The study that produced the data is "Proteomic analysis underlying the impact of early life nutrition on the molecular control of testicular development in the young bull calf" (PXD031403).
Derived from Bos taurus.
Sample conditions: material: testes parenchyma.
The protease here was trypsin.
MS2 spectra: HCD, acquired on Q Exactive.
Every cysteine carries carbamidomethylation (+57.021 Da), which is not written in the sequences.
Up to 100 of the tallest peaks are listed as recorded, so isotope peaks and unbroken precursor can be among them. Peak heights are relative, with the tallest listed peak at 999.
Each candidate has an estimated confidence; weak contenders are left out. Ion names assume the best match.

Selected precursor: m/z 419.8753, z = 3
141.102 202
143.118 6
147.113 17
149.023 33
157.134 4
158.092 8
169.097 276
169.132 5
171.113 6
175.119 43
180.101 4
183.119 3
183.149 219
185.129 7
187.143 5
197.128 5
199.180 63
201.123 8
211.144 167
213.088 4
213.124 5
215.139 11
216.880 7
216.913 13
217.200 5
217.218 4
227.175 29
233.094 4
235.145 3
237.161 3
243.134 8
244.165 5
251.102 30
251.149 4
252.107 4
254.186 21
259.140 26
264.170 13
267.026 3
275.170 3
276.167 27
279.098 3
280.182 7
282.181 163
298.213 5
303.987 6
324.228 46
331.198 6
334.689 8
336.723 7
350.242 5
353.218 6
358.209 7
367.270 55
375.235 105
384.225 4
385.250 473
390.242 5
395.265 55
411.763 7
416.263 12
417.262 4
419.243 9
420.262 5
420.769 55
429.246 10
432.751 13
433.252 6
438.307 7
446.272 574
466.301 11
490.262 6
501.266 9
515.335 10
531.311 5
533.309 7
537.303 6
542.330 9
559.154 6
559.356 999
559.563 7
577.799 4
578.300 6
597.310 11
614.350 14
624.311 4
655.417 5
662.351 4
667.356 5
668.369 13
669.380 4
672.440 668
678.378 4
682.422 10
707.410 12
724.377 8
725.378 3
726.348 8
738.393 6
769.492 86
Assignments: y1 (147.113); y5 (531.311); y6 (668.369); y6++ (334.689); y7++ (384.225); y8++ (432.751); y9++ (490.262); b2 (279.098); a2 (251.102); a2 isotope (252.107); y8++ isotope (433.252)
Suggested sequence: DYDPVHGDVIK - good
PTMs: none
Molecular formula: C56H84N14O19
Calculated monoisotopic mass: 1256.6037 Da
Matched intensity: 2%
Neutral mass: 1256.604 Da
Another precursor seems to contribute: APIIAVTR, 2+, precursor 420.77. Ions: b2 (169.097); y1 (175.119); y2 (276.167); b3 (282.181); y3 (375.235); b4 (395.265); y4 (446.272); b5 (466.301); y5 (559.356); y6 (672.440); y7 (769.492)